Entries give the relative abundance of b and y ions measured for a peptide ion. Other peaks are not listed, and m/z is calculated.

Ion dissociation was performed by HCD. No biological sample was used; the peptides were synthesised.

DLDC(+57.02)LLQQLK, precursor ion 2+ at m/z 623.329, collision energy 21
147.113 (I=54)[y(1)] 229.118 (I=51)[b(2)] 260.197 (I=26)[y(2)] 344.145 (I=38)[b(3)] 388.255 (I=39)[y(3)] 451.760 (I=11)[y(7)^2]
504.176 (I=24)[b(4)] 509.273 (I=64)[y(8)^2] 516.314 (I=88)[y(4)] 565.816 (I=7)[y(9)^2] 617.260 (I=44)[b(5)] 629.398 (I=99)[y(5)]
730.344 (I=51)[b(6)] 742.482 (I=47)[y(6)] 858.403 (I=19)[b(7)] 902.513 (I=57)[y(7)] 986.461 (I=18)[b(8)] 1017.540 (I=100)[y(8)]
1099.545 (I=47)[b(9)]

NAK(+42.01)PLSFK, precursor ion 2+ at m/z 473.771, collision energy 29
147.113 (I=9)[y(1)] 186.087 (I=10)[b(2)] 294.181 (I=6)[y(2)] 356.193 (I=28)[b(3)] 381.213 (I=15)[y(3)] 416.750 (I=3)[y(7)^2]
494.297 (I=5)[y(4)] 591.350 (I=100)[y(5)] 761.456 (I=29)[y(6)] 832.493 (I=7)[y(7)]

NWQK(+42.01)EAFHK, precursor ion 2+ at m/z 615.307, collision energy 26
147.113 (I=17)[y(1)] 284.172 (I=24)[y(2)] 301.130 (I=42)[b(2)] 401.216 (I=1)[y(6)^2] 429.188 (I=19)[b(3)] 431.240 (I=16)[y(3)]
465.246 (I=20)[y(7)^2] 502.277 (I=22)[y(4)] 542.254 (I=5)[b(8)^2] 558.285 (I=64)[y(8)^2] 599.294 (I=12)[b(4)] 631.320 (I=32)[y(5)]
728.336 (I=6)[b(5)] 799.373 (I=7)[b(6)] 801.425 (I=68)[y(6)] 929.484 (I=100)[y(7)] 946.442 (I=4)[b(7)] 1083.501 (I=12)[b(8)]

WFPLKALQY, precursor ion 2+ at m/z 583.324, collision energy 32
182.081 (I=10)[y(1)] 310.140 (I=4)[y(2)] 334.155 (I=17)[b(2)] 416.750 (I=30)[y(7)^2] 490.284 (I=1)[y(8)^2] 494.261 (I=1)[y(4)]
622.356 (I=16)[y(5)] 735.440 (I=8)[y(6)] 832.493 (I=100)[y(7)] 856.508 (I=2)[b(7)] 979.561 (I=6)[y(8)] 984.567 (I=1)[b(8)]

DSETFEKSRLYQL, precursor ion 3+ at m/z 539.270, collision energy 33
132.102 (I=100)[y(1)] 203.066 (I=47)[b(2)] 260.160 (I=5)[y(2)] 332.109 (I=5)[b(3)] 433.157 (I=5)[b(4)] 540.751 (I=11)[b(9)^2]
592.327 (I=11)[y(9)^2] 597.293 (I=5)[b(10)^2] 642.851 (I=26)[y(10)^2] 678.825 (I=5)[b(11)^2] 707.372 (I=21)[y(11)^2] 742.854 (I=16)[b(12)^2]
750.888 (I=11)[y(12)^2] 779.441 (I=11)[y(6)] 907.536 (I=11)[y(7)]

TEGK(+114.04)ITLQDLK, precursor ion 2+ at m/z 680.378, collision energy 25
147.113 (I=18)[y(1)] 231.098 (I=31)[b(2)] 260.197 (I=36)[y(2)] 288.119 (I=6)[b(3)] 375.224 (I=19)[y(3)] 503.282 (I=22)[y(4)]
530.257 (I=41)[b(4)] 536.822 (I=13)[y(8)^2] 550.783 (I=3)[b(9)^2] 565.332 (I=100)[y(9)^2] 607.325 (I=2)[b(10)^2] 616.366 (I=23)[y(5)]
629.854 (I=7)[y(10)^2] 643.341 (I=36)[b(5)] 717.414 (I=91)[y(6)] 744.389 (I=9)[b(6)] 830.498 (I=97)[y(7)] 857.473 (I=12)[b(7)]
985.531 (I=7)[b(8)] 1072.636 (I=11)[y(8)] 1100.558 (I=18)[b(9)] 1129.658 (I=56)[y(9)] 1213.642 (I=11)[b(10)]

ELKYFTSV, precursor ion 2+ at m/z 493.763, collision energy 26
118.086 (I=60)[y(1)] 205.118 (I=100)[y(2)] 243.134 (I=5)[b(2)] 306.166 (I=10)[y(3)] 371.229 (I=2)[b(3)] 453.234 (I=2)[y(4)]
534.292 (I=5)[b(4)] 681.361 (I=8)[b(5)] 744.393 (I=29)[y(6)] 782.408 (I=15)[b(6)] 857.477 (I=2)[y(7)] 869.440 (I=11)[b(7)]

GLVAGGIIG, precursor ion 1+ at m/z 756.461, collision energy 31
171.113 (I=22)[b(2)] 189.123 (I=20)[y(2)] 270.181 (I=69)[b(3)] 341.218 (I=42)[b(4)] 398.240 (I=48)[b(5)] 455.261 (I=100)[b(6)]
568.345 (I=81)[b(7)] 681.429 (I=15)[b(8)]

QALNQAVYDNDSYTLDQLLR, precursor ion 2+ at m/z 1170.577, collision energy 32
175.119 (I=23)[y(1)] 200.103 (I=31)[b(2)] 288.203 (I=13)[y(2)] 313.187 (I=30)[b(3)] 401.287 (I=11)[y(3)] 427.230 (I=34)[b(4)]
529.346 (I=74)[y(4)] 555.289 (I=8)[b(5)] 612.317 (I=4)[y(10)^2] 626.326 (I=9)[b(6)] 644.373 (I=25)[y(5)] 725.394 (I=10)[b(7)]
757.457 (I=15)[y(6)] 858.504 (I=26)[y(7)] 888.457 (I=1)[b(8)] 1021.568 (I=12)[y(8)] 1108.600 (I=48)[y(9)] 1223.627 (I=14)[y(10)]
1337.670 (I=39)[y(11)] 1452.697 (I=47)[y(12)] 1615.760 (I=100)[y(13)] 1714.828 (I=37)[y(14)] 1785.865 (I=28)[y(15)] 1913.924 (I=4)[y(16)]

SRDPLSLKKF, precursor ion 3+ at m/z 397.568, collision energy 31
166.086 (I=6)[y(1)] 180.087 (I=5)[b(3)^2] 228.614 (I=3)[b(4)^2] 244.140 (I=6)[b(2)] 268.184 (I=4)[y(4)^2] 294.181 (I=27)[y(2)]
311.700 (I=7)[y(5)^2] 328.672 (I=3)[b(6)^2] 359.167 (I=100)[b(3)] 368.242 (I=1)[y(6)^2] 416.768 (I=12)[y(7)^2] 422.276 (I=19)[y(3)]
456.220 (I=75)[b(4)] 513.309 (I=4)[b(9)^2] 535.360 (I=6)[y(4)] 569.304 (I=13)[b(5)] 622.392 (I=30)[y(5)] 656.336 (I=7)[b(6)]
735.476 (I=2)[y(6)] 769.420 (I=4)[b(7)] 897.515 (I=3)[b(8)]

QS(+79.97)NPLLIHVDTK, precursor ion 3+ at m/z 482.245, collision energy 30
147.113 (I=20)[y(1)] 248.160 (I=100)[y(2)] 296.064 (I=3)[b(2)] 300.161 (I=15)[y(5)^2] 356.703 (I=13)[y(6)^2] 363.187 (I=14)[y(3)]
410.107 (I=3)[b(3)] 413.245 (I=20)[y(7)^2] 462.256 (I=23)[y(4)] 469.787 (I=15)[y(8)^2] 507.160 (I=4)[b(4)] 518.313 (I=51)[y(9)^2]
599.315 (I=54)[y(5)] 620.244 (I=4)[b(5)] 712.399 (I=35)[y(6)] 825.483 (I=33)[y(7)] 938.567 (I=7)[y(8)]

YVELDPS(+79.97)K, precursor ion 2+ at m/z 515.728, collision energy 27
147.113 (I=4)[y(1)] 263.139 (I=100)[b(2)] 314.111 (I=1)[y(2)] 392.182 (I=26)[b(3)] 411.164 (I=32)[y(3)] 434.197 (I=1)[y(7)^2]
505.266 (I=3)[b(4)] 526.191 (I=10)[y(4)] 620.293 (I=13)[b(5)] 639.275 (I=19)[y(5)] 768.318 (I=59)[y(6)] 867.386 (I=14)[y(7)]